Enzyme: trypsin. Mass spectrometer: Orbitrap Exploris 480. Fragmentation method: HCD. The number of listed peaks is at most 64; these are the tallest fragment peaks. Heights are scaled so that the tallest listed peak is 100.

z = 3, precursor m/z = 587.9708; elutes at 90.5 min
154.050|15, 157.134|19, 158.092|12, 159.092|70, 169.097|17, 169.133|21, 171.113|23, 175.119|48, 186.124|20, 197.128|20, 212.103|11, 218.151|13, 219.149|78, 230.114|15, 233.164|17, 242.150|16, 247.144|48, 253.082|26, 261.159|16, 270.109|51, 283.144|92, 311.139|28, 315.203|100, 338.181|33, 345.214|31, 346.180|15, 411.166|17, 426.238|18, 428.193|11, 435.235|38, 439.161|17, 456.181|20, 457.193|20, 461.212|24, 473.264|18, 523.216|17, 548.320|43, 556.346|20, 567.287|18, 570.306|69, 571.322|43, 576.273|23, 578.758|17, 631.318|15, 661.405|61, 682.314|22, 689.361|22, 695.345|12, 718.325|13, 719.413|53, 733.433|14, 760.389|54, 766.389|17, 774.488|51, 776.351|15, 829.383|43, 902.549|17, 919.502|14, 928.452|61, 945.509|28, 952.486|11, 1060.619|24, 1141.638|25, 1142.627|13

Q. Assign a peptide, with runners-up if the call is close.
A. FYYFPVK(+57.02)ALGESQR
Conf.: probable, 90%
Other contenders: none in contention

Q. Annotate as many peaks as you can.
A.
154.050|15 unknown, 157.134|19 unknown, 158.092|12 y1-NH3, 159.092|70 unknown, 169.097|17 unknown, 169.133|21 unknown, 171.113|23 unknown, 175.119|48 y1, 186.124|20 unknown, 197.128|20 unknown, 212.103|11 unknown, 218.151|13 unknown, 219.149|78 unknown, 230.114|15 unknown, 233.164|17 unknown, 242.150|16 int. ALG, 247.144|48 unknown, 253.082|26 unknown, 261.159|16 unknown, 270.109|51 unknown, 283.144|92 a2, 311.139|28 b2, 315.203|100 unknown, 338.181|33 unknown, 345.214|31 unknown, 346.180|15 unknown, 411.166|17 unknown, 426.238|18 unknown, 428.193|11 unknown, 435.235|38 unknown, 439.161|17 unknown, 456.181|20 unknown, 457.193|20 unknown, 461.212|24 unknown, 473.264|18 y8++, 523.216|17 unknown, 548.320|43 unknown, 556.346|20 unknown, 567.287|18 unknown, 570.306|69 unknown, 571.322|43 y10++, 576.273|23 y5, 578.758|17 unknown, 631.318|15 unknown, 661.405|61 unknown, 682.314|22 unknown, 689.361|22 y6, 695.345|12 unknown, 718.325|13 b5, 719.413|53 unknown, 733.433|14 unknown, 760.389|54 y7, 766.389|17 unknown, 774.488|51 unknown, 776.351|15 unknown, 829.383|43 unknown, 902.549|17 unknown, 919.502|14 unknown, 928.452|61 unknown, 945.509|28 y8, 952.486|11 unknown, 1060.619|24 unknown, 1141.638|25 y10, 1142.627|13 unknown

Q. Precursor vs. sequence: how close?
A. Theoretical m/z 587.9701; mass error +1.1 ppm.

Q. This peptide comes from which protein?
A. glutathione transferase (GST sigma, Q5CCJ4), residues 6 to 19.

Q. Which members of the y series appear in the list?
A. y1, y5, y6, y7, y8 and y10.

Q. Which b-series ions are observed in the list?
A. b2 and b5.